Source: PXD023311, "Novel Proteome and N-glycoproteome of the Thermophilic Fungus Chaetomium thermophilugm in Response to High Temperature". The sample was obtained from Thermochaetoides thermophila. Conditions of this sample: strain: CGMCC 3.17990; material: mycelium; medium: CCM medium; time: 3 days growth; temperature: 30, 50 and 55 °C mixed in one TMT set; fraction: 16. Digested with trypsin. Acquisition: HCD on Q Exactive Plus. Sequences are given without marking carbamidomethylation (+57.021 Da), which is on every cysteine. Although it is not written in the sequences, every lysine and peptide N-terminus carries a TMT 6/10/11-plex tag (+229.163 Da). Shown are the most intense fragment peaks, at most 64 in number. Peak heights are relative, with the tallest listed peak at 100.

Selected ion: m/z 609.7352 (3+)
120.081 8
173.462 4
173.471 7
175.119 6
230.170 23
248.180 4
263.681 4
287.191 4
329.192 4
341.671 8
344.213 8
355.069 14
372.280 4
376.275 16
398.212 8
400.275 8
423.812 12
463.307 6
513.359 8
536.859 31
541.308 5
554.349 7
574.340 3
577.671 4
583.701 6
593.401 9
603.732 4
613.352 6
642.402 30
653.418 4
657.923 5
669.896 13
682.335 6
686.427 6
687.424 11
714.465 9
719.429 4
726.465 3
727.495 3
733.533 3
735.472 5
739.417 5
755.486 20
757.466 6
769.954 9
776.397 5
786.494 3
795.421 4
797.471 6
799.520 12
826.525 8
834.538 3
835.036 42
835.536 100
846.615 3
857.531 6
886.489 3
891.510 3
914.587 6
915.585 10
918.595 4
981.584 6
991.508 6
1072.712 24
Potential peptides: {"GLLEIPELKK": "99%"}
Formula: C77[13C]12H154N15[15N]3O21
Calculated monoisotopic mass: 1826.1850 Da
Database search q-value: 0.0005
Source protein: Glutathione S-transferase-like protein (CTHT_0020140, G0S391)
Residues: 199-208
Identified fragments: [(230.170, "intact tag"), (287.191, "b1"), (372.280, "a2"), (376.275, "y1"), (400.275, "b2"), (423.812, "y3++"), (513.359, "b3"), (536.859, "y5++"), (593.401, "y6++"), (603.732, "p-H2O+++"), (642.402, "b4"), (657.923, "y7++"), (714.465, "y8++"), (726.465, "b9++"), (727.495, "a5"), (733.533, "y2"), (755.486, "b5"), (846.615, "y3"), (981.584, "b7"), (1072.712, "y5")]